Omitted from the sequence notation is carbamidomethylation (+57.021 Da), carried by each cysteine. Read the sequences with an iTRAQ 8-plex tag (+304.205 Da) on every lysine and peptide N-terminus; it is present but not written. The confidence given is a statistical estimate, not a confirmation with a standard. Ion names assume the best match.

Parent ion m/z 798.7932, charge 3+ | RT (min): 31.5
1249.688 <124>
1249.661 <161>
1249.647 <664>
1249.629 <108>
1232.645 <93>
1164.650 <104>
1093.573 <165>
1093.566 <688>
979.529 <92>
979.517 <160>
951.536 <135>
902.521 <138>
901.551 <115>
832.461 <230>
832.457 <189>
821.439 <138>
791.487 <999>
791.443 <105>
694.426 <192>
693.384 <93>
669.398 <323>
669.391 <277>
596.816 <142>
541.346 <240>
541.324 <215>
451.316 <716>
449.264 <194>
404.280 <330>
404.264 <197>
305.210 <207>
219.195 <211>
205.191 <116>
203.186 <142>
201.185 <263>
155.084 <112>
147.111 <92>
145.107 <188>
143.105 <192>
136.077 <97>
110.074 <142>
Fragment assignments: 136.077 [imm Y], 305.210 [cleaved tag], 404.280 [b(1)], 451.316 [y(1)], 669.398 [b(3)], 791.487 [y(5)], 832.461 [b(4)], 902.521 [y(6)-NH3], 951.536 [a(5)], 979.529 [b(5)], 1093.573 [b(6)], 1232.645 [b(8)-NH3], 1249.661 [b(8)]
Candidate: VHQYFNVGLIQPGSVK
Confidence: 99%
Not ruled out: n/a
Molecular formula: C97[13C]14H176N28[15N]2O28; Theoretical neutral mass: 2393.3681 Da; Precursor error: -4.3 ppm; Explained intensity: 41%; Source protein: Complement C3 (C3, A0ABI8ASN1); Taxon: Felis catus; Measured neutral mass: 2393.358 Da; Order not fixed by the main ion series: H2-Q3, V7-G8, L9-Q11, P12-V15

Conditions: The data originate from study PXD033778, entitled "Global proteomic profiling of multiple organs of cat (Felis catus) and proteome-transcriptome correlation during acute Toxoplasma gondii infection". The sample derives from Felis catus. Sample conditions: time: 7 days post-infection. The digesting enzyme was trypsin. The instrument in this experiment was TripleTOF 5600.